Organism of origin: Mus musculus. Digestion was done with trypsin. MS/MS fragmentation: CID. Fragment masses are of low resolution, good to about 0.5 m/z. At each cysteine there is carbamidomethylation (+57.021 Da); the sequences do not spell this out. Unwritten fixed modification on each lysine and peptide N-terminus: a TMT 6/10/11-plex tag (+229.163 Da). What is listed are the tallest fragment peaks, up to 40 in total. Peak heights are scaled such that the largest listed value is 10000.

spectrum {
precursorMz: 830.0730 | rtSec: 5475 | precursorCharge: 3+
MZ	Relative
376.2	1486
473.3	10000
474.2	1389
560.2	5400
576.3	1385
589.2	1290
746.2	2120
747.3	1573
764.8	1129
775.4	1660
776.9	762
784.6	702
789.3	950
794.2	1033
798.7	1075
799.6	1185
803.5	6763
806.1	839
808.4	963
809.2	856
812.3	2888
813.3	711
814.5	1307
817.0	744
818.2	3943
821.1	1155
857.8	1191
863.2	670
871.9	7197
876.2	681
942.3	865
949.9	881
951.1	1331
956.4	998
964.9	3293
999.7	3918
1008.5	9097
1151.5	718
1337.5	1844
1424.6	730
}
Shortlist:
* VFIWTCDDASGNM[Oxidation]WSPK, high
Formula: C106[13C]8H168N24[15N]2O32S2; Intensity explained: 62%; Bond coverage: 9 of 16; Protein: Protein SEC13 homolog (Sec13, Q9D1M0); Location: 240-256; Taxon: Mus musculus; Precursor neutral mass: 2487.197 Da; Stretches of unproven order: V1-I3, T5-A9, G11-N12
Assignments:
y(1): 376.2
y(2): 473.3
y(2) iso1: 474.2
y(3): 560.2
y(8)²⁺: 576.3
b(3): 589.2
y(4): 746.2
b(4): 775.4
b(12)-H2O²⁺: 789.3
b(12)²⁺: 798.7
y(13)²⁺: 857.8
b(13)²⁺: 871.9
b(14)²⁺: 964.9
b(15)-H2O²⁺: 999.7
b(15)²⁺: 1008.5
y(10) or b(9): 1337.5
b(10): 1424.6